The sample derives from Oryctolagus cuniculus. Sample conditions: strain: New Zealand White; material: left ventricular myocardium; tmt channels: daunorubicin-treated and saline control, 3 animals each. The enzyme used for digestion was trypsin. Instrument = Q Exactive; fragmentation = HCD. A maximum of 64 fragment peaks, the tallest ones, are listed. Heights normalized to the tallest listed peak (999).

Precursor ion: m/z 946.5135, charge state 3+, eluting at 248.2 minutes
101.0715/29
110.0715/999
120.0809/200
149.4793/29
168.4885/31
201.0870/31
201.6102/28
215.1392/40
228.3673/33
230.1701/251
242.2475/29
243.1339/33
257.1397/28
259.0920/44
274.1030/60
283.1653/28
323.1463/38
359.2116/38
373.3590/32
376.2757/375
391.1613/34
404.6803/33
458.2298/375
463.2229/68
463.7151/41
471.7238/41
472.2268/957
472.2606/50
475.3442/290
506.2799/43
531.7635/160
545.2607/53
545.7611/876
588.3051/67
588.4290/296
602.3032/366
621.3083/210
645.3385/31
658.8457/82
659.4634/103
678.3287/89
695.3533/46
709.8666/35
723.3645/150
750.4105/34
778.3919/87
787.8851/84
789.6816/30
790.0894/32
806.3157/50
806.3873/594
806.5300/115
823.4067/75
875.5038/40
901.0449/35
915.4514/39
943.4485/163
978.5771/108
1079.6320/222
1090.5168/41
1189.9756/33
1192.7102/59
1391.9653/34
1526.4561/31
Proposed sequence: (+229.16)-EFN(+0.98)GQHFILEEAITGDFALVK(+229.16)
Estimated probability: 99%
Also possible: none close
Mods: a TMT 6/10/11-plex tag on the N-terminus, deamidation on N3 and a TMT 6/10/11-plex tag on K21
Elemental formula: C126[13C]8H203N27[15N]2O38
Calculated monoisotopic mass: 2836.5053 Da
Explained intensity: 84%
Bond coverage: 19 of 20
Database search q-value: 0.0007
Protein: Succinyl-CoA:3-ketoacid-coenzyme A transferase (OXCT1, A0A5F9D0E7)
Position in protein: 191-211
Stretches of unproven order: G15-D16
Peak annotations:
101.0715/29 (immonium Q)
110.0715/999 (immonium H)
120.0809/200 (immonium F)
149.4793/29 (?)
168.4885/31 (?)
201.0870/31 (internal-EA)
201.6102/28 (?)
215.1392/40 (internal-IT)
228.3673/33 (?)
230.1701/251 (intact tag)
242.2475/29 (?)
243.1339/33 (internal-LE)
257.1397/28 (?)
259.0920/44 (internal-EE)
274.1030/60 (internal-TGD)
283.1653/28 (?)
323.1463/38 (internal-GQH)
359.2116/38 (b1)
373.3590/32 (?)
376.2757/375 (y1)
391.1613/34 (internal-GDFA)
404.6803/33 (?)
458.2298/375 (?)
463.2229/68 (b6-H2O++)
463.7151/41 (b6-NH3++)
471.7238/41 (?)
472.2268/957 (b6++)
472.2606/50 (?)
475.3442/290 (y2)
506.2799/43 (b2)
531.7635/160 (?)
545.2607/53 (?)
545.7611/876 (b7++)
588.3051/67 (?)
588.4290/296 (y3)
602.3032/366 (b8++)
621.3083/210 (b3)
645.3385/31 (?)
658.8457/82 (b9++)
659.4634/103 (y4)
678.3287/89 (b4)
695.3533/46 (?)
709.8666/35 (?)
723.3645/150 (b10++)
750.4105/34 (?)
778.3919/87 (a5)
787.8851/84 (b11++)
789.6816/30 (?)
790.0894/32 (?)
806.3157/50 (?)
806.3873/594 (b5)
806.5300/115 (y5)
823.4067/75 (b12++)
875.5038/40 (?)
901.0449/35 (?)
915.4514/39 (a6)
943.4485/163 (b6)
978.5771/108 (y7)
1079.6320/222 (y8)
1090.5168/41 (b7)
1189.9756/33 (?)
1192.7102/59 (y9)
1391.9653/34 (?)
1526.4561/31 (?)